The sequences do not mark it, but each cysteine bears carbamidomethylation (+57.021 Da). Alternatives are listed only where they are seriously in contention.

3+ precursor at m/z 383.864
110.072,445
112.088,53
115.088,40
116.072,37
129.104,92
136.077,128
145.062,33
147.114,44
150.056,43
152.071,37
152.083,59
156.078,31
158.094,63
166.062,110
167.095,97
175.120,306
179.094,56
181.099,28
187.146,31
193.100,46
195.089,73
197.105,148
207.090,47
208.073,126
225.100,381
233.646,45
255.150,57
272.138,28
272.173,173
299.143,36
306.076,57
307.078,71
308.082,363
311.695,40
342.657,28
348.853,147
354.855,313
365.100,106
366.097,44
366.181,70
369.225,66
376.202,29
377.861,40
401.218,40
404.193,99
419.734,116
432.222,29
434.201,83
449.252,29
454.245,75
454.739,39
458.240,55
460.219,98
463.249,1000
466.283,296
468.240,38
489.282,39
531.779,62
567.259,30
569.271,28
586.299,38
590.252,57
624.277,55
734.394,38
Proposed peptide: SHSSERPPPR
Match probability: 0.99
PTMs: none | Formula: C47H76N18O16 | Theoretical neutral mass: 1148.5687 Da | Bonds covered: 8 of 9 | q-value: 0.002 | From protein: Protein transport protein Sec16A (SEC16A, O15027) | Protein positions: 1226-1235 | Observed mass: 1148.570 Da | Peptide ends: one end was not made by the enzyme | Order not fixed by the main ion series: S4-E5
Fragment ions: 110.07: imm. H | 112.09: imm. R-17 | 158.09: y1-17 | 175.12: y1 | 197.11: a2 | 207.09: b2-18 | 225.10: b2 | 233.65: y4^2 | 255.15: y2-17 | 272.17: y2 | 311.70: y5^2 | 342.66: b6^2 | 354.86: y9^3 | 369.23: y3 | 377.86: p-18^3 | 419.73: y7^2 | 449.25: y4-17 | 454.25: y8-18^2 | 454.74: y8-17^2 | 460.22: internal-SSER | 463.25: y8^2 | 466.28: y4 | 531.78: y9^2 | 734.39: y6-17

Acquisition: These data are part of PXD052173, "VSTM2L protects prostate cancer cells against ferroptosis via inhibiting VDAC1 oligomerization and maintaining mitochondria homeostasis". Species of origin: Homo sapiens. Cleavage enzyme: trypsin. Fragmentation was carried out by HCD, with Q Exactive HF as the instrument.